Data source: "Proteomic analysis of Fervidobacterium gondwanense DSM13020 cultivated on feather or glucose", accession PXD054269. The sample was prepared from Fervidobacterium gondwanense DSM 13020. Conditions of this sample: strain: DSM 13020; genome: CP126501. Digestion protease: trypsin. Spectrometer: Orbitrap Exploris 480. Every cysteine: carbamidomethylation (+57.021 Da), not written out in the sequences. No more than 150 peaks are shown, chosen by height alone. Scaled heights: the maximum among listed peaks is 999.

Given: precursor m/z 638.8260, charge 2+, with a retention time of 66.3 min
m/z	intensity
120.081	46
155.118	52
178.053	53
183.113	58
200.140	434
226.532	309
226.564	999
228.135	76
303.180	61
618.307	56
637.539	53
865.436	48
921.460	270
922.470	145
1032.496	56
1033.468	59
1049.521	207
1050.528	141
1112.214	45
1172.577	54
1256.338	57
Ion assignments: 303.180 -> y(3) +GAR, 618.307 -> y(5) +WQ[Deamidated], 921.460 -> y(8) +GFV, 1049.521 -> y(9) +Q, 228.135 -> b(2) +NI, 1032.496 -> y(9)-17, 200.140 -> a(2), 120.081 -> imm F, 922.470 -> y(8) 13C, 1050.528 -> y(9) 13C
Top hit: NIQGFVWQ[Deamidated]GAR (probable)
Modified residues: deamidation on Q8 | Molecular formula: C58H85N17O16 | Theoretical neutral mass: 1275.6360 Da | Error: +1.1 ppm | Bond coverage: 4 of 10 | From protein: Carbohydrate ABC transporter substrate-binding protein, CUT1 family (SAMN02745226_00049, A0A1M7RR52) | Residues: 173-183 | Observed mass: 1275.637 Da